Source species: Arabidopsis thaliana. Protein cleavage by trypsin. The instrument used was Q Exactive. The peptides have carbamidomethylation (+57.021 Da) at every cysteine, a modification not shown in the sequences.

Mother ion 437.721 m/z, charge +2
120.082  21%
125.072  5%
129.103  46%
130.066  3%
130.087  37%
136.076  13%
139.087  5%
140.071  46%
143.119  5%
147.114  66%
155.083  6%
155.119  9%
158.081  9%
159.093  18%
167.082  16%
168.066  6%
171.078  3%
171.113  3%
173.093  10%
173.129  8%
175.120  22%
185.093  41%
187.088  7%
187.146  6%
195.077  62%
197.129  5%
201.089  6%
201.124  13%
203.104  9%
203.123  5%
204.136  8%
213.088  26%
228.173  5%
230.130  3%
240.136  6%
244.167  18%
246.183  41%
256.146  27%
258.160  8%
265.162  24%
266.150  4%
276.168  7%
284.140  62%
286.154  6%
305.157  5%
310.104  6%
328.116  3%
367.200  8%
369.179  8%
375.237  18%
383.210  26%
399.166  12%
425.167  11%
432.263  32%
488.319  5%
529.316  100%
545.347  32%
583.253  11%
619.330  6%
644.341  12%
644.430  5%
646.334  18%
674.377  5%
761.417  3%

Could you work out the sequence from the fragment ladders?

A precursor at m/z 437.721 with charge 2+ means a neutral mass of 873.427 Da.

y ions in order from the C-terminus, measured from water plus a proton (19.018):
y1 147.114: +128.096 = K
y2 246.183: +99.069 = V
y3 432.263: +186.080 = W
y4 529.316: +97.053 = P
y5 644.341: +115.025 = D
Remainder from the last y ion to MH+: 230.09 = a gap that fits E + T, or M + V (order open)

These steps get as far as <gap 230.09>DPWVK, leaving the gaps open.

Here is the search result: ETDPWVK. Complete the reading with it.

- ET: calculated 230.090, observed 230.09
The whole peptide comes to 873.423 Da, against 873.427 measured.

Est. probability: 0.99
Peak assignments: 129.103 y1-H2O | 130.087 y1-NH3 | 147.114 y1 | 159.093 imm. W | 203.104 a2 | 213.088 b2-H2O | 228.173 y2-H2O | 246.183 y2 | 265.162 y4^2+ | 328.116 b3-H2O | 383.210 internal-PWV | 399.166 internal-DPW | 425.167 b4-H2O | 432.263 y3 | 529.316 y4 | 644.341 y5